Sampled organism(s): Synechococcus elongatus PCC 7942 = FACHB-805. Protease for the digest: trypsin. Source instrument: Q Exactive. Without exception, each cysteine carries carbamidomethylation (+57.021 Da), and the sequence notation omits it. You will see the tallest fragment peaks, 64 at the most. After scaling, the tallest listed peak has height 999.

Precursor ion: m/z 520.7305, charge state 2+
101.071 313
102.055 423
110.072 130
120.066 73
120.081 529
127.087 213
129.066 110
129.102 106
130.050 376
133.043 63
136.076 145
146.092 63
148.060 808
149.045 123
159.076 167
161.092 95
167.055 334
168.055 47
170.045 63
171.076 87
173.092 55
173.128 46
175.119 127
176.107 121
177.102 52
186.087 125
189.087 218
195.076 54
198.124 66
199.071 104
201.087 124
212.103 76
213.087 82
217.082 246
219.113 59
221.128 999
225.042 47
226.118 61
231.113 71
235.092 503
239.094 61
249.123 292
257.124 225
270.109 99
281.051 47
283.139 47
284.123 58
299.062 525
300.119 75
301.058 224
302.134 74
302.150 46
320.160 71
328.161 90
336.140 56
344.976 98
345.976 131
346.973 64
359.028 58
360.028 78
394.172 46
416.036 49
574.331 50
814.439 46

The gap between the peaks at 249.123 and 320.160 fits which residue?
The observed gap, 71.037, agrees with the residue mass of alanine (A), 71.037.

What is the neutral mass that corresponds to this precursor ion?
That works out to 1039.446 Da: (m/z − 1.00728) × 2.

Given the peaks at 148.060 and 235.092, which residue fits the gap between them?
A difference of 87.032 is observed; it matches serine (S), residue mass 87.032.

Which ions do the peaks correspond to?
148.060 [y1], 235.092 [y2], 336.140 [y3], 249.123 [b2], 320.160 [b3], 130.050 [y1-H2O], 217.082 [y2-H2O], 231.113 [b2-H2O], 302.150 [b3-H2O], 221.128 [a2], 257.124 [internal AGQ], 284.123 [internal AET-H2O], 302.134 [internal AET], 328.161 [internal AGQA], 101.071 [immonium Q], 102.055 [immonium E], 120.081 [immonium F]

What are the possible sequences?
  TFAGQAETSE (firm, 99%)

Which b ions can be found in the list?
b2 and b3.

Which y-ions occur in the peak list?
y1, y2 and y3.

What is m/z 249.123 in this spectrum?
The signal at m/z 249.123 corresponds to b2, namely the first 2 residues (TF), charge 1+.